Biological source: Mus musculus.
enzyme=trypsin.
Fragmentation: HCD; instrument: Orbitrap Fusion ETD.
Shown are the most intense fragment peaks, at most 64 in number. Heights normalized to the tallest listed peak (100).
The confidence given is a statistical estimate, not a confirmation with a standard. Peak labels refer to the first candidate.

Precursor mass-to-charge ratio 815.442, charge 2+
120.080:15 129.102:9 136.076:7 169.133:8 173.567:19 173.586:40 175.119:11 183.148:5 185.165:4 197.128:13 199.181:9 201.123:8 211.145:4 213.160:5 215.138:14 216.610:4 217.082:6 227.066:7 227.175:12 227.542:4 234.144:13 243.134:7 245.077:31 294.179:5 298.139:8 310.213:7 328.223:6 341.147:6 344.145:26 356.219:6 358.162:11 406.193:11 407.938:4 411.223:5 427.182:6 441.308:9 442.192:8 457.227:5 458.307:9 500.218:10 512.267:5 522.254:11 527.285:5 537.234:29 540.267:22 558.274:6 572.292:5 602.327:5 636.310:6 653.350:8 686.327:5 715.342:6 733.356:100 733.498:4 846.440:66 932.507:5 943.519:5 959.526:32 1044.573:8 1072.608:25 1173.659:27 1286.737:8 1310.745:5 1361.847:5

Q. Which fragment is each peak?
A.
234.144  y(2)
406.193  y(4)
537.234  y(5)
733.356  y(7)
846.440  y(8)
959.526  y(9)
1072.608  y(10)
1173.659  y(11)
1286.737  y(12)
245.077  b(2)
344.145  b(3)
457.227  b(4)
558.274  b(5)
129.102  y(1)-H2O
715.342  y(7)-H2O
227.066  b(2)-H2O
540.267  b(5)-H2O
653.350  b(6)-H2O
217.082  a(2)
169.133  PV-CO internal
183.148  LP-CO internal
185.165  VL-CO internal
197.128  PV internal
199.181  LL-CO internal
211.145  LP internal
213.160  VL internal
215.138  LT internal
227.175  LL internal
310.213  LPV internal
328.223  LTL internal
441.308  LTLL internal
500.218  PVMGD internal

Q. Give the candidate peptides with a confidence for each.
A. EDVLTLLLPVMGDSK, 99%

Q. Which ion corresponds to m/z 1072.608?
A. mz=1072.608; ion=y(10); description=the last 10 residues (LLLPVMGDSK), charge 1+

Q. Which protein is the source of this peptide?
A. 26S proteasome non-ATPase regulatory subunit 2 (Psmd2, Q8VDM4), residues 495 to 509.